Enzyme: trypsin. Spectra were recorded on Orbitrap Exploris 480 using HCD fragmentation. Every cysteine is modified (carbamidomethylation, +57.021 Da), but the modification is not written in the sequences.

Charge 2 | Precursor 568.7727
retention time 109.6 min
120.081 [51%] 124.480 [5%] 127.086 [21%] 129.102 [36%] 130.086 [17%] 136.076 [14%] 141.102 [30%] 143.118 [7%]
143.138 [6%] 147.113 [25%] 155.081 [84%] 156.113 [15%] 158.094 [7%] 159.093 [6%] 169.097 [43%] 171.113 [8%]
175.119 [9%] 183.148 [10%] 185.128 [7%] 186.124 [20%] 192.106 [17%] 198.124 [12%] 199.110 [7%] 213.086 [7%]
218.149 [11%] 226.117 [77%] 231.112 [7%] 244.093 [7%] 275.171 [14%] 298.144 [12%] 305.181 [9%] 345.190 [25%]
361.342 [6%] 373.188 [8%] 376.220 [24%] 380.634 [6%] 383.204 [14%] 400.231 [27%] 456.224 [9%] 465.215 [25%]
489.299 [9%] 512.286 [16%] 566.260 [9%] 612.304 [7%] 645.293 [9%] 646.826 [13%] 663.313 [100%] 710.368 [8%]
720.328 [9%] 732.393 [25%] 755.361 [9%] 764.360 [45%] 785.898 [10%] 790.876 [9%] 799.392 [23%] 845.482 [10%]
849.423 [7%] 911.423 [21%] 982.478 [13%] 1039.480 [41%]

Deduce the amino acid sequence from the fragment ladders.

From precursor m/z 568.7727 and charge 2+, the neutral mass comes to 1135.531 Da.

Here is the y series, read from the C-terminus and starting from water plus a proton (19.018):
y1 147.113: +128.095 = K
y2 218.149: +71.036 = A
y3 305.181: +87.032 = S
y4 465.215: +160.034 = C(+57.02)
y5 566.260: +101.045 = T
y6 663.313: +97.053 = P
y7 764.360: +101.047 = T
y8 911.423: +147.063 = F
y9 982.478: +71.055 = A
y10 1039.480: +57.002 = G
Last y ion to MH+: 97.06 = P

Reading from the N-terminal end, the b series starts at a proton (1.007):
b2 155.081: +154.074 = a mass that would fit G + P
b3 226.117: +71.036 = A
b4 373.188: +147.071 = F

It matches PGAFTPTCSAK, which is 1135.533 Da by calculation.

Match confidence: firm
Peaks accounted for: 120.081 imm(F); 127.086 a2; 129.102 y1-H2O; 130.086 y1-NH3; 147.113 y1; 155.081 b2; 171.113 int. TP-CO; 198.124 a3; 199.110 int. TP; 218.149 y2; 226.117 b3; 305.181 y3; 345.190 a4; 373.188 b4; 456.224 y8(2+); 465.215 y4; 566.260 y5; 645.293 y6-H2O; 663.313 y6; 764.360 y7; 911.423 y8; 982.478 y9; 1039.480 y10